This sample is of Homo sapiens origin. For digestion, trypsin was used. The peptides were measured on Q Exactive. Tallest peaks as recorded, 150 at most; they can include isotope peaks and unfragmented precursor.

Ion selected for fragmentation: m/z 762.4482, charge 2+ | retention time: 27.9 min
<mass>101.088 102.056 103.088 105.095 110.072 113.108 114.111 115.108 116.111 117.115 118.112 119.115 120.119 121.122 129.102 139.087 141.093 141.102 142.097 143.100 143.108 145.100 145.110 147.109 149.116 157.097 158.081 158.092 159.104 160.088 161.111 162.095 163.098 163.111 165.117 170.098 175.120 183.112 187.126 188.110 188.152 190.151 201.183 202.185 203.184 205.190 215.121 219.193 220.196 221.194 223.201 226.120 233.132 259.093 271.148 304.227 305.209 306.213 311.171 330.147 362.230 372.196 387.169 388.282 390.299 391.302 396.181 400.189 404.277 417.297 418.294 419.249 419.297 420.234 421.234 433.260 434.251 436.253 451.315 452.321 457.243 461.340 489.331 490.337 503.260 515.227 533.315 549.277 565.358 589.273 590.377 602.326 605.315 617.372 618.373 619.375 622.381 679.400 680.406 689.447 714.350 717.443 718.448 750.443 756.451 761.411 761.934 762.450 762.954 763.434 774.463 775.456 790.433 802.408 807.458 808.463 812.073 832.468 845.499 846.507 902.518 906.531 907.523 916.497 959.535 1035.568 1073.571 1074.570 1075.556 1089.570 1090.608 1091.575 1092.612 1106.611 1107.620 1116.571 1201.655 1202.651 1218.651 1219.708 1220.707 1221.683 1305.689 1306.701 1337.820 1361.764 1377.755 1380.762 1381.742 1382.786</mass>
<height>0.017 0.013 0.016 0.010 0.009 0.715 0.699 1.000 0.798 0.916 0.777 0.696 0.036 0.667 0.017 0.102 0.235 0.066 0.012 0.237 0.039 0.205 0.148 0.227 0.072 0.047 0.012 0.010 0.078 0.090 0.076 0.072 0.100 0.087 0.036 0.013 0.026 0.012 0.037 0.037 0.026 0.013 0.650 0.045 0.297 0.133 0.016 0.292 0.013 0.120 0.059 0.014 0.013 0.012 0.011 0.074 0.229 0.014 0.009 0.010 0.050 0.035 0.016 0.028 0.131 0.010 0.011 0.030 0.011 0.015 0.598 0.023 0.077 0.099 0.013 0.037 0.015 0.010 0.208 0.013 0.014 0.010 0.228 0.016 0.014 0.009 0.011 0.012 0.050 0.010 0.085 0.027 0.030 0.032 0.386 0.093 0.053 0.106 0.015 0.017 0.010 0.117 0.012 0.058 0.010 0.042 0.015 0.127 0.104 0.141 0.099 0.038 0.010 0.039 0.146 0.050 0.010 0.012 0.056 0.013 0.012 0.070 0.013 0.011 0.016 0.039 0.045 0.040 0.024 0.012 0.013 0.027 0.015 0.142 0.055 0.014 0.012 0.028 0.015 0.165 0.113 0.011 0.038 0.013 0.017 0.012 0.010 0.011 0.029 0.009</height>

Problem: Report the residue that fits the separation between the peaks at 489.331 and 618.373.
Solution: The difference is 129.042, which corresponds to glutamate (E), residue mass 129.043.

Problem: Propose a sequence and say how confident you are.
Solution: [iTRAQ8plex]-IAEVGAGGNK[iTRAQ8plex]
How sure: very high

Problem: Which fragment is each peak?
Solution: 451.32 (y1) | 565.36 (y2) | 622.38 (y3) | 679.40 (y4) | 750.44 (y5) | 807.46 (y6) | 906.53 (y7) | 1035.57 (y8) | 1106.61 (y9) | 418.29 (b1) | 489.33 (b2) | 618.37 (b3) | 717.44 (b4) | 774.46 (b5) | 845.50 (b6) | 902.52 (b7) | 959.54 (b8) | 790.43 (y6-NH3) | 1089.57 (y9-NH3) | 756.45 (b5-H2O) | 390.30 (a1) | 461.34 (a2) | 590.38 (a3) | 689.45 (a4) | 762.45 (prec++) | 102.06 (imm. E) | 305.21 (intact tag) | 113.11 (tag reporter) | 114.11 (tag reporter) | 115.11 (tag reporter) | 116.11 (tag reporter) | 117.12 (tag reporter) | 118.11 (tag reporter) | 119.12 (tag reporter) | 120.12 (tag reporter) | 121.12 (tag reporter) | 306.21 (intact tag isotope) | 391.30 (a1 isotope) | 419.30 (b1 isotope) | 452.32 (y1 isotope) | 490.34 (b2 isotope) | 619.38 (b3 isotope) | 680.41 (y4 isotope) | 718.45 (b4 isotope) | 762.95 (prec++ isotope) | 808.46 (y6 isotope) | 846.51 (b6 isotope) | 1107.62 (y9 isotope)

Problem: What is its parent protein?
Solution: Transcriptional activator protein Pur-alpha (PURA, Q00577), residues 88 to 97.

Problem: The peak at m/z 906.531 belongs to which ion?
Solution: The peak at m/z 906.531 is y7: the last 7 residues (VGAGGNK), charge 1+.